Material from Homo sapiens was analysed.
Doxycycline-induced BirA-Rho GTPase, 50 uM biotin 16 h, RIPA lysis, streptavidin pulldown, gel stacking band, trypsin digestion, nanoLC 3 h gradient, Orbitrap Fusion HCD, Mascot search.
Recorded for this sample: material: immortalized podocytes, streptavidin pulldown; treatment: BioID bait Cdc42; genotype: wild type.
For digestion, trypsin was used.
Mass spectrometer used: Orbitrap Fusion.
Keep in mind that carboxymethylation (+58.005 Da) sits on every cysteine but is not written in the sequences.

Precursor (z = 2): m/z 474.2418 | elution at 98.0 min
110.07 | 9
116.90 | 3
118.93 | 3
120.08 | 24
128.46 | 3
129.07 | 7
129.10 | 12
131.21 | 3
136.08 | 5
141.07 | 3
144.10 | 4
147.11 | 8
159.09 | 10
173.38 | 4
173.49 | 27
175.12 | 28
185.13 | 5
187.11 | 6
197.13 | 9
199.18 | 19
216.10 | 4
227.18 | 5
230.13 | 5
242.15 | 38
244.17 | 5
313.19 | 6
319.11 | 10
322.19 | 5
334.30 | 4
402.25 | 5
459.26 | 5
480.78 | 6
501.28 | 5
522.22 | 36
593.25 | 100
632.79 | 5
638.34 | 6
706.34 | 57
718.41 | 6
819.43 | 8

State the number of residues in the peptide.
Number of residues: 8.

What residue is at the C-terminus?
Arginine [R].

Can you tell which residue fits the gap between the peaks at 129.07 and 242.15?
Observed difference: 113.08. Matching residue: leucine or isoleucine (L/I). Residue mass: 113.08.

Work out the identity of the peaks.
y(1) 175.12
y(3) 522.22
y(4) 593.25
y(5) 706.34
y(6) 819.43
b(2) 129.07
b(3) 242.15
y(2)-NH3 319.11
int. AL 185.13
int. LL-CO 199.18
int. LL 227.18
W immonium 159.09

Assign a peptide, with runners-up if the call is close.
  GALLAWCR (prob. 0.99)